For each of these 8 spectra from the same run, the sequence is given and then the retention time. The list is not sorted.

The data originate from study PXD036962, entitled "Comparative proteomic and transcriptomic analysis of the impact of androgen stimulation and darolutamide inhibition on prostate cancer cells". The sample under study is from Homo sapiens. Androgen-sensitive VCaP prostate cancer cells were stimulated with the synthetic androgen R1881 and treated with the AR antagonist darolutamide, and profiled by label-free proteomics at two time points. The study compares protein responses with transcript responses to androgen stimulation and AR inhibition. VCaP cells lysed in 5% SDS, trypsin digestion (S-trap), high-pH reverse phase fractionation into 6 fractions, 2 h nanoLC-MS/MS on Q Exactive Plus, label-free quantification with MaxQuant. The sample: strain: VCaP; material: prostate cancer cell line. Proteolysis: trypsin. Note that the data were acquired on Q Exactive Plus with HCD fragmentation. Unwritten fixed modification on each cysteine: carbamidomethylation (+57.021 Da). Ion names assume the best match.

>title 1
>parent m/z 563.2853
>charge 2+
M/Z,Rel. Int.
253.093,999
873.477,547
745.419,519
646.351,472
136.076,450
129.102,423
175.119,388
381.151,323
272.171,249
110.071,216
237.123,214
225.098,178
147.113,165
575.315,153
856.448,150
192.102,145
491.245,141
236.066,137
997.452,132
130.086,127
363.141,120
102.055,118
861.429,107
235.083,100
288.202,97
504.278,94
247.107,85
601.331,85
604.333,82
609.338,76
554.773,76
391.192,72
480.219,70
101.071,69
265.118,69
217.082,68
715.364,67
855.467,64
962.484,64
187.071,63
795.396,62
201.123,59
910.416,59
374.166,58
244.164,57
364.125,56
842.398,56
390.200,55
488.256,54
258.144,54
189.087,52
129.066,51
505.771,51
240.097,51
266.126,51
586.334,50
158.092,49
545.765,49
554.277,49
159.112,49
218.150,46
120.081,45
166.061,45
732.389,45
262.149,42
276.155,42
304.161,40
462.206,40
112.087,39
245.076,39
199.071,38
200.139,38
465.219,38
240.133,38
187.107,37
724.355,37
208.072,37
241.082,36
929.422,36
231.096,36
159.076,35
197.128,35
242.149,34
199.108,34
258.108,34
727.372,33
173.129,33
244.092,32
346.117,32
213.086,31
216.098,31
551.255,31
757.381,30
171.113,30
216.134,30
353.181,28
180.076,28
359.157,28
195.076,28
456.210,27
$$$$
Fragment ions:
imm(Q): 101.071
imm(E): 102.055
imm(H): 110.071
imm(R-NH3): 112.087
y1-NH3: 158.092
internal VA: 171.113
internal LS-CO: 173.129
y1: 175.119
internal SE-CO: 189.087
internal SE-H2O: 199.071
internal LS: 201.123
internal SE: 217.082
a2: 225.098
b2-H2O: 235.083
internal VAA: 242.149
b2: 253.093
internal HQ: 266.126
y2: 304.161
b3-H2O: 363.141
b3-NH3: 364.125
y3-NH3: 374.166
b3: 381.151
y3: 391.192
b4-H2O: 462.206
b4: 480.219
y4: 504.278
y9++: 505.771
b5: 551.255
parent-H2O++: 554.277
parent-NH3++: 554.773
y5: 575.315
y6: 646.351
y7: 745.419
y8-H2O: 855.467
y8-NH3: 856.448
y8: 873.477
Match: DHQVAALSER [firm]
Retention time: 28.3 min

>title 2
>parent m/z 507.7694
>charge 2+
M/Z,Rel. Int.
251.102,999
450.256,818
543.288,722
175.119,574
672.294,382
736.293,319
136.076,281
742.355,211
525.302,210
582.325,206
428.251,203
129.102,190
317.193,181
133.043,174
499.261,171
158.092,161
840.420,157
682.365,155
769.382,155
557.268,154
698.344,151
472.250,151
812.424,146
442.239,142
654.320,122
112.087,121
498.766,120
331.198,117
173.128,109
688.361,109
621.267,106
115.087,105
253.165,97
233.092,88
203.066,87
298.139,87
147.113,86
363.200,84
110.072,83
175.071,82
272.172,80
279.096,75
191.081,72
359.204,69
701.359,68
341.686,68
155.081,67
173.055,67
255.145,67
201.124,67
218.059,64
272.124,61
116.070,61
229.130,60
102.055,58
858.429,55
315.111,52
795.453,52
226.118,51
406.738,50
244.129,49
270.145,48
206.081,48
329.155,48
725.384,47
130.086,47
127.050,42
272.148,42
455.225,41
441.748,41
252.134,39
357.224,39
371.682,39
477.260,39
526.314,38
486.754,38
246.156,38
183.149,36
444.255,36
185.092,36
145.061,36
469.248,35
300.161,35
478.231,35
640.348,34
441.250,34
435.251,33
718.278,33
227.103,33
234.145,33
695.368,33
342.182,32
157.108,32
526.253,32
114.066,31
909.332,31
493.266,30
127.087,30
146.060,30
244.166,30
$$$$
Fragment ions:
imm(E): 102.055
imm(R-NH3): 112.087
y1-H2O: 157.108
y1-NH3: 158.092
a2: 175.071
y1: 175.119
b2: 203.066
y2-NH3: 229.130
y2: 246.156
y5++: 272.148
b3-H2O: 298.139
y3: 317.193
y6-NH3++: 341.686
internal SLR: 357.224
y7++: 406.738
y8-H2O++: 441.250
a4: 444.255
y8++: 450.256
b4-NH3: 455.225
b4: 472.250
parent-H2O++: 498.766
parent-NH3++: 499.261
y5: 543.288
y6-NH3: 682.365
b6: 698.344
b7: 769.382
y7-NH3: 795.453
a8: 812.424
b8: 840.420
Match: DSLRPEAAR [firm]
Likely co-fragmented peptide: DGVCGPPPSK (2+, m/z 507.24): y1 147.113, b2 173.055, y2 234.145, b3 272.124, y3 331.198, y4 428.251, y5 525.302, y6 582.325, y7 742.355
Retention time: 22.5 min

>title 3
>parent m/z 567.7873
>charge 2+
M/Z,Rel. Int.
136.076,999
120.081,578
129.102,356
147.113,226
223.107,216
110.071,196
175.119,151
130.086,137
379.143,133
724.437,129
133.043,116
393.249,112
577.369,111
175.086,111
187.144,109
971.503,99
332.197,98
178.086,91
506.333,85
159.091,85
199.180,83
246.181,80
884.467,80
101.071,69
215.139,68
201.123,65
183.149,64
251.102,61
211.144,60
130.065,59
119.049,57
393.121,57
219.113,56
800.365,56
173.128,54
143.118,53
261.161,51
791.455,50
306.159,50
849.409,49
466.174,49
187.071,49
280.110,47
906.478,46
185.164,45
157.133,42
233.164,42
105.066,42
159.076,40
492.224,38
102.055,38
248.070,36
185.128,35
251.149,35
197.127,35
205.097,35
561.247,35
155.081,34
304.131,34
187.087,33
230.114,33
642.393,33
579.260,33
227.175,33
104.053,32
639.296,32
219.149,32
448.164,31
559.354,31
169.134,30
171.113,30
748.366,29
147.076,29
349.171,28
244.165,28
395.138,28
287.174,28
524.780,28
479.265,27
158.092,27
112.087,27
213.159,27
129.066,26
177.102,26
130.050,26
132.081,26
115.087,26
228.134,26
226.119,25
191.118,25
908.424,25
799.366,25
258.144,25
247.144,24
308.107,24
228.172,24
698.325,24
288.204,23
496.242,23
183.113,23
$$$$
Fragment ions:
imm(F): 120.081
y1-H2O: 129.102
y1-NH3: 130.086
imm(C(cam)): 133.043
imm(Y): 136.076
y1: 147.113
internal AL-CO: 157.133
internal AL: 185.128
internal FA-CO: 191.118
internal FA: 219.113
internal FV-CO: 219.149
a2: 223.107
y2-H2O: 228.172
internal LF-CO: 233.164
y2: 246.181
internal FV: 247.144
internal SC: 248.070
b2: 251.102
internal LF: 261.161
internal CF-CO: 280.110
internal CF: 308.107
internal FAL: 332.197
internal CFA: 379.143
b3-H2O: 393.121
y3: 393.249
internal SCF: 395.138
internal SCFA: 466.174
internal FALF: 479.265
internal CFAL: 492.224
y4: 506.333
y5: 577.369
y6: 724.437
y7: 884.467
y8: 971.503
Match: YSCFALFVK [firm]
Retention time: 72.9 min

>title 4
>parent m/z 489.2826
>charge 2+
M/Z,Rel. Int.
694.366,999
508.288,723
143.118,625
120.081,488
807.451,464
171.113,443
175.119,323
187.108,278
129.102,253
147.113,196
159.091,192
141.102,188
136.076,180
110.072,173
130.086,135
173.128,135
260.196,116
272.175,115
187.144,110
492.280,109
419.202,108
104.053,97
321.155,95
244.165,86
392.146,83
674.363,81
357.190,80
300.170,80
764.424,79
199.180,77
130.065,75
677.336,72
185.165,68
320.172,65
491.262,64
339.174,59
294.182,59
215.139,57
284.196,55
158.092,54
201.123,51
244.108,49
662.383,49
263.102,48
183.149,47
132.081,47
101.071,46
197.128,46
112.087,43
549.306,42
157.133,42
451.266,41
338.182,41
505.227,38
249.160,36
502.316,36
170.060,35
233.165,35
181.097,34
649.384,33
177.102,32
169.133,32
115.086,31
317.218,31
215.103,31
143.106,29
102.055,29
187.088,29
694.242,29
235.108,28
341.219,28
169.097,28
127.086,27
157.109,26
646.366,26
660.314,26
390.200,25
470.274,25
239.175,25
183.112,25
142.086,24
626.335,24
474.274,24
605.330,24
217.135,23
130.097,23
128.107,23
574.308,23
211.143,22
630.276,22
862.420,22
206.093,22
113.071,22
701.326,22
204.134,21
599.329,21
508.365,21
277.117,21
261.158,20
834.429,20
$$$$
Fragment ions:
imm(R-NH3): 112.087
imm(Y): 136.076
a2: 143.118
y1-H2O: 157.109
y1-NH3: 158.092
imm(W): 159.091
b2: 171.113
y1: 175.119
internal WG: 244.108
internal IW-CO: 272.175
b3: 284.196
internal IW: 300.170
y2-H2O: 320.172
y2-NH3: 321.155
y2: 338.182
y5-NH3++: 339.174
internal IWG: 357.190
y3: 451.266
b4: 470.274
y4-NH3: 491.262
y4: 508.288
y5-NH3: 677.336
y5: 694.366
y6: 807.451
Match: AVIWGLYR [firm]
Retention time: 68.7 min

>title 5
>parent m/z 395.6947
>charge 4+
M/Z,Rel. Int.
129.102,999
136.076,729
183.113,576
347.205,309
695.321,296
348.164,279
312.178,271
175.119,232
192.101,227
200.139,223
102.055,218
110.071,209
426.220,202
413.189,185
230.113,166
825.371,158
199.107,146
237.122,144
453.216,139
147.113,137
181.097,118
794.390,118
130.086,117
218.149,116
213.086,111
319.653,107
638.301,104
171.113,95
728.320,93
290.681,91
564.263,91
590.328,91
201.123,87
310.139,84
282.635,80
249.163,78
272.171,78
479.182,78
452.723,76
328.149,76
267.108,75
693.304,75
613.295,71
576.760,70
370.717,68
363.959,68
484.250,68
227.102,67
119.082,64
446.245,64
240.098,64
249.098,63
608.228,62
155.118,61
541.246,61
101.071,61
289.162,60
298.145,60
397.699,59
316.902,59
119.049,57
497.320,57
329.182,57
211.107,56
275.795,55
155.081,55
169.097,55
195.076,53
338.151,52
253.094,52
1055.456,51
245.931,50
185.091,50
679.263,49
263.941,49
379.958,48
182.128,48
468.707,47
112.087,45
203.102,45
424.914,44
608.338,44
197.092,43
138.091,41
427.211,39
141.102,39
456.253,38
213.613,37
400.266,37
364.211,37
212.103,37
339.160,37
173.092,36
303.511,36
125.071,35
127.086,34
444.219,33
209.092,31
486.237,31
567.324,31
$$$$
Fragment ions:
a1: 102.055
imm(H): 110.071
y1-H2O: 129.102
y1-NH3: 130.086
y1: 147.113
y2-H2O: 200.139
a2: 201.123
b2-H2O: 211.107
y2: 218.149
y7+++: 275.795
y5-H2O++: 298.145
y3-H2O: 329.182
y7++: 413.189
y8-H2O++: 468.707
y4: 484.250
y10++: 576.760
b6-H2O: 608.338
y5: 613.295
y6: 728.320
y7: 825.371
y9: 1055.456
Match: EVAKPTEPDEHEAK [firm]
Likely co-fragmented peptide: YTQVGPDHNR (3+, m/z 396.19): y1 175.119, y2 289.162, y3 426.220, y4 541.246, y5 638.301, y6 695.321, y7 794.390
Retention time: 19.7 min

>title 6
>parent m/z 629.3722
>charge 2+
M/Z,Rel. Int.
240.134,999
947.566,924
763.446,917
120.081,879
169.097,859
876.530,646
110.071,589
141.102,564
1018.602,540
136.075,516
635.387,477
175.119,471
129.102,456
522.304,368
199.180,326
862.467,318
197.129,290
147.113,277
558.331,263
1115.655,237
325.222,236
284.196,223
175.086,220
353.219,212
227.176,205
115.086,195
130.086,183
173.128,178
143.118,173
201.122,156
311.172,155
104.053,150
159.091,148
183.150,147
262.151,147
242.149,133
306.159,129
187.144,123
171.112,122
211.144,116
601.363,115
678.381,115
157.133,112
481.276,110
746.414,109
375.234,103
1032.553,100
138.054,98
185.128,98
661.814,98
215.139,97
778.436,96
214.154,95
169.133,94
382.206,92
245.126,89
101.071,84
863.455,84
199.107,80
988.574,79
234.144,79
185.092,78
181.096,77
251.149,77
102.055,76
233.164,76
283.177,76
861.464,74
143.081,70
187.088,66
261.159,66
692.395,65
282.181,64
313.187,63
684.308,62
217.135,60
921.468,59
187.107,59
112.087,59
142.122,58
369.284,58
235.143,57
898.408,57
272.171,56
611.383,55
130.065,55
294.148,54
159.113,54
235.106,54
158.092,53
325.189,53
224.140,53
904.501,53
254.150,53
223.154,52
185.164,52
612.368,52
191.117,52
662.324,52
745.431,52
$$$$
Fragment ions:
imm(Q): 101.071
imm(R-NH3): 112.087
a2: 115.086
imm(F): 120.081
internal AP-CO: 141.102
b2: 143.081
internal AL-CO: 157.133
y1-NH3: 158.092
internal AP: 169.097
internal LS-CO: 173.128
y1: 175.119
internal AL: 185.128
internal LS: 201.122
internal LQ-CO: 214.154
internal LF-CO: 233.164
b3: 240.134
internal LQ: 242.149
y2-NH3: 245.126
internal LF: 261.159
y2: 262.151
a4: 283.177
b4: 311.172
internal ALQ: 313.187
internal PAAL: 353.219
y3: 375.234
b5: 382.206
internal PAALQ: 481.276
y4: 522.304
y10++: 558.331
y5: 635.387
y6-H2O: 745.431
y6-NH3: 746.414
y6: 763.446
y7: 876.530
y8: 947.566
y9: 1018.602
y10: 1115.655
Match: AAPAALQLFLSR [firm]
Retention time: 83.5 min

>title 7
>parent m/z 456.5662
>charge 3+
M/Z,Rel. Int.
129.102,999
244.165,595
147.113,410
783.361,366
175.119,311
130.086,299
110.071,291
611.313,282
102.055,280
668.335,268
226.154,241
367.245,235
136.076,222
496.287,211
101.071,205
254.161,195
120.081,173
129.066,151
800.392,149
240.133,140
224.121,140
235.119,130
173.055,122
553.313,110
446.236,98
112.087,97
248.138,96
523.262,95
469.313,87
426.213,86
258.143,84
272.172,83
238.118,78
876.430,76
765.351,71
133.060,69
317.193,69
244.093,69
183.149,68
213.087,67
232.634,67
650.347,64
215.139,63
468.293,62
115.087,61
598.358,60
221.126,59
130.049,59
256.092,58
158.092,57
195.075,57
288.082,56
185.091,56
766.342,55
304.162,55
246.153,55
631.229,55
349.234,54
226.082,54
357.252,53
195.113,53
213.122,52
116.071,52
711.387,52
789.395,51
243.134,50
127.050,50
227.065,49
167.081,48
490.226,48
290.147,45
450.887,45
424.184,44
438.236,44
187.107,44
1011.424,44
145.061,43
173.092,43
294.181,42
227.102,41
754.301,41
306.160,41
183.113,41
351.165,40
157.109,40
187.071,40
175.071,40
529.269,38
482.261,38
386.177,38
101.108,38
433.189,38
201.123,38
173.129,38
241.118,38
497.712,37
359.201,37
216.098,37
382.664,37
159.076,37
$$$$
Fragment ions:
a1: 101.108
imm(E): 102.055
imm(H): 110.071
y1-H2O: 129.102
y1-NH3: 130.086
y1: 147.113
y2-H2O: 226.154
b4-NH3++: 238.118
b2-H2O: 240.133
b2-NH3: 241.118
y2: 244.165
b2: 258.143
b5++: 290.147
y3: 357.252
b7-NH3++: 382.664
b8-NH3++: 433.189
parent-NH3+++: 450.887
b9-NH3++: 497.712
y7: 789.395
y8: 876.430
b9: 1011.424
Match: KEPHSSDTELPK [firm]
Retention time: 21.5 min

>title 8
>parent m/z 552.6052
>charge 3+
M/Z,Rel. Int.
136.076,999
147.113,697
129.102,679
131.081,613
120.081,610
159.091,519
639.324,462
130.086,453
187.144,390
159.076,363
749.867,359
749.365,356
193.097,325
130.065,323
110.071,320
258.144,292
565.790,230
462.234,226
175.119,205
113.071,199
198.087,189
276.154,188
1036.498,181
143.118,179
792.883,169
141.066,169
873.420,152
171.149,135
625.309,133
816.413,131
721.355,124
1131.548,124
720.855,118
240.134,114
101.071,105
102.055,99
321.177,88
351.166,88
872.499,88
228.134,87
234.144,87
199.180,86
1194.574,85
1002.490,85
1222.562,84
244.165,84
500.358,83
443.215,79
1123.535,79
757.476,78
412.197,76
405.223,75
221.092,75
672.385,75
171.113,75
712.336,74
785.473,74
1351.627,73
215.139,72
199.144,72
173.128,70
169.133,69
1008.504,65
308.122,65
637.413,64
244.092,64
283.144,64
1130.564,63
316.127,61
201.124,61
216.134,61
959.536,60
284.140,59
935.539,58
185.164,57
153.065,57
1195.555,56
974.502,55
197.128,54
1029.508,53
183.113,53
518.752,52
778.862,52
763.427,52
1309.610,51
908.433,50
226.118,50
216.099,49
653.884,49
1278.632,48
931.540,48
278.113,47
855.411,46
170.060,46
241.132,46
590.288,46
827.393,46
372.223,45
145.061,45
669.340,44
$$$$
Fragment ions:
imm(Q): 101.071
imm(E): 102.055
imm(F): 120.081
y1-H2O: 129.102
y1-NH3: 130.086
a2: 131.081
imm(Y): 136.076
b2-H2O: 141.066
internal SG: 145.061
y1: 147.113
b2: 159.076
imm(W): 159.091
internal GY-CO: 193.097
b3-H2O: 198.087
b3: 216.099
internal GY: 221.092
y2-H2O: 258.144
y2: 276.154
internal PW: 284.140
internal SGY: 308.122
internal WE: 316.127
internal FTR: 405.223
internal PWQ: 412.197
y3: 462.234
y8++: 565.790
y4: 590.288
y9++: 639.324
y10-NH3++: 712.336
y10++: 720.855
y10++ isotope: 721.355
y11++: 749.365
y11++ isotope: 749.867
y12++: 792.883
y6-H2O: 855.411
y6: 873.420
y8: 1130.564
b10: 1194.574
Match: ASGYFTRPWQWEK [firm]
Retention time: 62.2 min